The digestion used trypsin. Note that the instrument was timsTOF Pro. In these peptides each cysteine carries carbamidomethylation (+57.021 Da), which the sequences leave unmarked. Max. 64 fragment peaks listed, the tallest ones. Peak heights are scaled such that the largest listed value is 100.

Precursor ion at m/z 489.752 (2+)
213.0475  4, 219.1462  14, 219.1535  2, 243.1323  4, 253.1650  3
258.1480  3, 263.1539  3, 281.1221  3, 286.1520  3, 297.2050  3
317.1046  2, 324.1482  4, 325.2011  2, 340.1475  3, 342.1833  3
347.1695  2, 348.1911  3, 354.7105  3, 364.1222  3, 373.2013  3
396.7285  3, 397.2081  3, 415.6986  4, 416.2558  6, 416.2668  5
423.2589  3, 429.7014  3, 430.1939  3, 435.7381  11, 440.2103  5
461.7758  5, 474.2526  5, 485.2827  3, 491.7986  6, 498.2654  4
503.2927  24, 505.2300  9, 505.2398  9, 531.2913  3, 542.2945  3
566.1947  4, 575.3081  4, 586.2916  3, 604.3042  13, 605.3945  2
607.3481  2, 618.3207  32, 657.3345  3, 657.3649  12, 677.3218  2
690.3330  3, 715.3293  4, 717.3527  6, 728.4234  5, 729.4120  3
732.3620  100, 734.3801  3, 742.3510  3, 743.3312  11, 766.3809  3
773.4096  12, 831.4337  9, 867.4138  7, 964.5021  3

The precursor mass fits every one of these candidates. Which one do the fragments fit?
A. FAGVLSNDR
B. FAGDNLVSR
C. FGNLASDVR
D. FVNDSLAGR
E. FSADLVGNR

The peptide is FVNDSLAGR (D).

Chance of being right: 0.99
Fragment annotation: {"416.2668": "y4", "503.2927": "y5", "618.3207": "y6", "732.3620": "y7", "831.4337": "y8", "286.1520": "y3-NH3", "485.2827": "y5-H2O", "715.3293": "y7-NH3", "219.1462": "a2", "430.1939": "int. NDSL"}